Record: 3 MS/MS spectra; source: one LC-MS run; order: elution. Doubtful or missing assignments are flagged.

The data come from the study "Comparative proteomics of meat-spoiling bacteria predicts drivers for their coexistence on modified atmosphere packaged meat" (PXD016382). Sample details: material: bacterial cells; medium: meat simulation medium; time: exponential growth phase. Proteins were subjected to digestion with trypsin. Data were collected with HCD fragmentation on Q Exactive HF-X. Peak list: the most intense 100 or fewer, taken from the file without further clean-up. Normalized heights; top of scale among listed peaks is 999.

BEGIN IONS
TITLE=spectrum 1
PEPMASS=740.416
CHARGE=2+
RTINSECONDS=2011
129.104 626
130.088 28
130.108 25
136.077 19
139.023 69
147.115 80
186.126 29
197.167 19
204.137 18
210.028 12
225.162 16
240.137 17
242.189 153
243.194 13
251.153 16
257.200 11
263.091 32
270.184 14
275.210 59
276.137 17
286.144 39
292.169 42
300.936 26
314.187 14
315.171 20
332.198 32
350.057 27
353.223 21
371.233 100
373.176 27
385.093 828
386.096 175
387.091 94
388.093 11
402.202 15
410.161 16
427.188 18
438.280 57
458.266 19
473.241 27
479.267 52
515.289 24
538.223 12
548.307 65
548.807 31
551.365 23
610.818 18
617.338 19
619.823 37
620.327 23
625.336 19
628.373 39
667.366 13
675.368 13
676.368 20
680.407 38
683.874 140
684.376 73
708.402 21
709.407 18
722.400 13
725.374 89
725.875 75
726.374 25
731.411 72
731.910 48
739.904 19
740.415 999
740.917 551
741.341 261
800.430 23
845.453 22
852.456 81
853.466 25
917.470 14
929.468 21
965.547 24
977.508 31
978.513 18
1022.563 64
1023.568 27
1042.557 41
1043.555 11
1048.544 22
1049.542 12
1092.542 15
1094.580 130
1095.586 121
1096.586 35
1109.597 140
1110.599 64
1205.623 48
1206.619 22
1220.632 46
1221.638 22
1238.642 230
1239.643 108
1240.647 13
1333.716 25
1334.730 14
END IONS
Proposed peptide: LKESGLGDEIYKK (confidence 50%) or LKESGIGDEIYKK (confidence 50%)
Assignments (first sequence):
740.415 parent^2
129.104 y1-H2O
740.917 parent^2 isotope
1238.642 y11
242.189 b2
1109.597 y10
683.874 y12^2
1239.643 y11 isotope
371.233 b3
852.456 y7
147.115 y1
684.376 y12^2 isotope
731.411 parent-H2O^2
1110.599 y10 isotope
1022.563 y9
275.210 y2
438.280 y3
731.910 parent-H2O^2 isotope
1205.623 b11
1220.632 y11-H2O
1042.557 b10
628.373 b6
286.144 internal LGD
680.407 y5
619.823 y11^2
130.088 y1-NH3
1023.568 y9 isotope
1333.716 b12
853.466 y7 isotope
130.108 y1-H2O isotope
515.289 b5
965.547 y8
551.365 y4
800.430 b8
620.327 y11^2 isotope
1206.619 b11 isotope
1221.638 y11-H2O isotope
353.223 b3-H2O
929.468 b9
315.171 internal SGLG
136.077 imm(Y)
458.266 b4
610.818 y11-H2O^2
225.162 b2-NH3
402.202 internal KESG
1334.730 b12 isotope
667.366 b12^2
675.368 y12-NH3^2
243.194 b2 isotope
1240.647 y11 2nd isotope
1043.555 b10 isotope
257.200 y2-H2O

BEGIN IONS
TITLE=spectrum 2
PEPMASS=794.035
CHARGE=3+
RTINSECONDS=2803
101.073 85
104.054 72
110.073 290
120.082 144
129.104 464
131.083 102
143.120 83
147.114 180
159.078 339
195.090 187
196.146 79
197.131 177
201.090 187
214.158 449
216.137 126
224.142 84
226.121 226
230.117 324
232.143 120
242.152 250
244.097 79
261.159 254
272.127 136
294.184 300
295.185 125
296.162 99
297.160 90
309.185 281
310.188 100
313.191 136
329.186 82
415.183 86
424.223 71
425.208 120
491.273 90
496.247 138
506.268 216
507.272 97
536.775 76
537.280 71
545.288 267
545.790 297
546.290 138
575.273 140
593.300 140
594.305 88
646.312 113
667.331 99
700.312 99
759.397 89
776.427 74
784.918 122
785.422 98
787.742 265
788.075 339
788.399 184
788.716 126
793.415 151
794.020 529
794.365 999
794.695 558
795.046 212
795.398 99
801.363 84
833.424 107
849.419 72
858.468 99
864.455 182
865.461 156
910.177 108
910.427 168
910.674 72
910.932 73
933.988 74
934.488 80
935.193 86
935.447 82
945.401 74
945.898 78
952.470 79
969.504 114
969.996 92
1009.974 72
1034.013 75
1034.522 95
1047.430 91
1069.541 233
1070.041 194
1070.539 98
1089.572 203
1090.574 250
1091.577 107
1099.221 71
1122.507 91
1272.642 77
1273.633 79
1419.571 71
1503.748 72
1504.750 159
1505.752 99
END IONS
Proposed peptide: HGGYGLDTMDGDAEKLNDMVNK (confidence 99%)
Monoisotopic mass: 2379.0471 Da
Intensity explained: 22%
Order not shown by the fragments: H1-G2, G3-Y4, G5-D7, M9-D10, G11-A13, L16-D18, M19-V20
Assignments:
129.104 y1-H2O
545.790 y9^2
110.073 imm(H)
261.159 y2
1090.574 y9
195.090 b2
147.114 y1
546.290 y9^2 isotope
833.424 y7
1091.577 y9 isotope
131.083 y2^2
700.312 b7
667.331 y12^2
1047.430 b10
491.273 y4
415.183 b4
801.363 b8
244.097 internal GDA
945.898 b18^2 isotope
536.775 y9-H2O^2
945.401 b18^2
104.054 imm(M)
537.280 y9-H2O^2 isotope
1419.571 b14
Probable second peptide in the scan: QTVDATLVIAPEDSK (2+, m/z 793.93): b2 230.117, b3 329.186, y5 575.273, y6 646.312, y7 759.397, y8 858.468

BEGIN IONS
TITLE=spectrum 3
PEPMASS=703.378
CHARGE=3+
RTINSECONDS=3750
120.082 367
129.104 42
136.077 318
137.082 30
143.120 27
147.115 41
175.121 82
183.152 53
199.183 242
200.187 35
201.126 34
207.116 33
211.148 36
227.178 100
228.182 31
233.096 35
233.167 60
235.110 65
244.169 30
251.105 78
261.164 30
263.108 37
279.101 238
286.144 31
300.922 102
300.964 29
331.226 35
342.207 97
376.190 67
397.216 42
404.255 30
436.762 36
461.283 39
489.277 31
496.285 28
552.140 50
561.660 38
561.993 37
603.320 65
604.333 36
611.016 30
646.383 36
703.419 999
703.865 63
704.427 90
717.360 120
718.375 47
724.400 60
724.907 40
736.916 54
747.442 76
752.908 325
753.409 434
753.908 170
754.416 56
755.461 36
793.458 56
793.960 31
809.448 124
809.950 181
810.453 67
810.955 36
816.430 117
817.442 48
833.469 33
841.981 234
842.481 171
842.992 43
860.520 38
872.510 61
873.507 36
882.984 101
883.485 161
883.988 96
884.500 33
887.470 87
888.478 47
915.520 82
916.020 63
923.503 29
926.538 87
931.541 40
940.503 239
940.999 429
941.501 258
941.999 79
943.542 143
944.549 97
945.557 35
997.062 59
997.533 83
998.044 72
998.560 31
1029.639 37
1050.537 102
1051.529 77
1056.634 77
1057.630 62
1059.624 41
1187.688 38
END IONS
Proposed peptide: YDFPLADVQQAITELKEK (confidence 99%)
Monoisotopic mass: 2107.0837 Da
Intensity explained: 24%
Order not shown by the fragments: Y1-D2, A6-V8, Q10-A11, E14-L15, K16-E17
Assignments:
120.082 imm(F)
136.077 imm(Y)
279.101 b2
841.981 y15^2
842.481 y15^2 isotope
915.520 y16^2
251.105 a2
747.442 y6
916.020 y16^2 isotope
793.458 y14^2
736.916 y13^2
397.216 internal PLAD
129.104 y1-H2O
147.115 y1
1059.624 y9
1187.688 y10
860.520 y7
561.660 y15^3
561.993 y15^3 isotope
646.383 y5
833.469 y15-NH3^2
793.960 y14^2 isotope
286.144 internal ADV
404.255 y3
137.082 imm(Y) isotope
496.285 internal PLADV